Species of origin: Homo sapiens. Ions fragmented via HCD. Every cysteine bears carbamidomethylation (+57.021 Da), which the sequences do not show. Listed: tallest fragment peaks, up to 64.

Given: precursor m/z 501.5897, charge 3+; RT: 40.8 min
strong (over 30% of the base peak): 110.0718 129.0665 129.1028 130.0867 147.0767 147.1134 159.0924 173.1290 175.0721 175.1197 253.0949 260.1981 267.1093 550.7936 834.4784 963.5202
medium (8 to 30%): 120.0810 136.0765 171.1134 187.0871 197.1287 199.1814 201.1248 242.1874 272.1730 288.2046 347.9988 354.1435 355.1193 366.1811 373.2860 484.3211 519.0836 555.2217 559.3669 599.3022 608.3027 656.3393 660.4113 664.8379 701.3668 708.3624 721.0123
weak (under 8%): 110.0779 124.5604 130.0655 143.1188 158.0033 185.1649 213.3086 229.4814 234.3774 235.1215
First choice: SSIDHESSTWIIK
Match probability: 0.99
Modified residues: none; Bonds covered: 11 of 12; Order not fixed by the main ion series: none
Fragment matches:
110.0718  immonium H
129.1028  y1-H2O
130.0867  y1-NH3
147.0767  a2
147.1134  y1
159.0924  immonium W
173.1290  int(SI-CO)
175.0721  b2
201.1248  int(SI)
242.1874  y2-H2O
253.0949  int(DH)
260.1981  y2
267.1093  int(HE)
354.1435  int(HES)
366.1811  int(IDH)
373.2860  y3
550.7936  y9++
559.3669  y4
599.3022  y10-H2O++
608.3027  y10++
656.3393  y11-NH3++
660.4113  y5
708.3624  y12++
834.4784  y7
963.5202  y8